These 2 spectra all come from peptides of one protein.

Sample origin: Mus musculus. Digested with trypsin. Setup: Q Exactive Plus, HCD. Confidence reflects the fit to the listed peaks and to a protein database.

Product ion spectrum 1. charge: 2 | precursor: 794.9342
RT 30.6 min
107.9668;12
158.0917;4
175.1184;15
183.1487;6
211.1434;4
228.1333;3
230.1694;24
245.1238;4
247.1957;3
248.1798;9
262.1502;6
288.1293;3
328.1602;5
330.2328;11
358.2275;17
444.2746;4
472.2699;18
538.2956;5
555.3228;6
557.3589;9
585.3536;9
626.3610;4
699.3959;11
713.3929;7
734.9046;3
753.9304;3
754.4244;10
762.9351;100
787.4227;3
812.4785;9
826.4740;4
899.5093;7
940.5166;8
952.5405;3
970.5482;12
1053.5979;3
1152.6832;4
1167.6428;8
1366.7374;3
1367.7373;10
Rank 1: (tmt)-QNINLSAPIM(ox)SR
Conf.: high
Fragment matches:
107.9668;12 [unknown]
158.0917;4 [y1-NH3]
175.1184;15 [y1]
183.1487;6 [unknown]
211.1434;4 [unknown]
228.1333;3 [unknown]
230.1694;24 [intact tag]
245.1238;4 [y2-NH3]
247.1957;3 [unknown]
248.1798;9 [unknown]
262.1502;6 [y2]
288.1293;3 [unknown]
328.1602;5 [unknown]
330.2328;11 [a1]
358.2275;17 [b1]
444.2746;4 [a2]
472.2699;18 [b2]
538.2956;5 [unknown]
555.3228;6 [y5-CH4SO]
557.3589;9 [a3]
585.3536;9 [b3]
626.3610;4 [y6-CH4SO]
699.3959;11 [b4]
713.3929;7 [y7-CH4SO]
734.9046;3 [unknown]
753.9304;3 [unknown]
754.4244;10 [unknown]
762.9351;100 [prec-CH4SO²⁺]
787.4227;3 [unknown]
812.4785;9 [b5]
826.4740;4 [y8-CH4SO]
899.5093;7 [b6]
940.5166;8 [y9-CH4SO]
952.5405;3 [b7-H2O]
970.5482;12 [b7]
1053.5979;3 [y10-CH4SO]
1152.6832;4 [unknown]
1167.6428;8 [y11-CH4SO]
1366.7374;3 [unknown]
1367.7373;10 [unknown]

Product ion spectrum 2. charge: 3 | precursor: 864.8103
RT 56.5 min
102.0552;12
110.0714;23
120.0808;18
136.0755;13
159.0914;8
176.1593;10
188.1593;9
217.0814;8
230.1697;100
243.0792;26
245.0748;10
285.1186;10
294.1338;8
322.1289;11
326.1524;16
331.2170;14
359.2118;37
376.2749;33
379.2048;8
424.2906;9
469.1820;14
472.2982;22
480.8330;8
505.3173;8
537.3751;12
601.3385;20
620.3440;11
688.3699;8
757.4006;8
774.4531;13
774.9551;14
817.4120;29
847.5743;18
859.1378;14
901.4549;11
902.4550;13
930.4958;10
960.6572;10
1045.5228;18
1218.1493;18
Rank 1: (tmt)-EIESEIDSEEELINK(tmt)K(tmt)
Conf.: high
Fragment matches:
102.0552;12 [Imm-E]
110.0714;23 [unknown]
120.0808;18 [unknown]
136.0755;13 [unknown]
159.0914;8 [unknown]
176.1593;10 [unknown]
188.1593;9 [unknown]
217.0814;8 [internal ES]
230.1697;100 [intact tag]
243.0792;26 [unknown]
245.0748;10 [unknown]
285.1186;10 [unknown]
294.1338;8 [unknown]
322.1289;11 [unknown]
326.1524;16 [unknown]
331.2170;14 [a1]
359.2118;37 [b1]
376.2749;33 [y1]
379.2048;8 [unknown]
424.2906;9 [y3²⁺]
469.1820;14 [unknown]
472.2982;22 [b2]
480.8330;8 [y4²⁺]
505.3173;8 [unknown]
537.3751;12 [y5²⁺]
601.3385;20 [b3]
620.3440;11 [unknown]
688.3699;8 [b4]
757.4006;8 [unknown]
774.4531;13 [y9²⁺]
774.9551;14 [y9²⁺ 13C]
817.4120;29 [b5]
847.5743;18 [y3]
859.1378;14 [prec-NH3³⁺]
901.4549;11 [unknown]
902.4550;13 [unknown]
930.4958;10 [b6]
960.6572;10 [y4]
1045.5228;18 [b7]
1218.1493;18 [unknown]

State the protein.
DNA replication licensing factor MCM6 (Mcm6, P97311).

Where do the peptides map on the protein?
QNINLSAPIMSR (518-529), EIESEIDSEEELINKK (755-770).

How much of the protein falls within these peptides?
The peptides include 28 of the 821 residues of the protein (3%).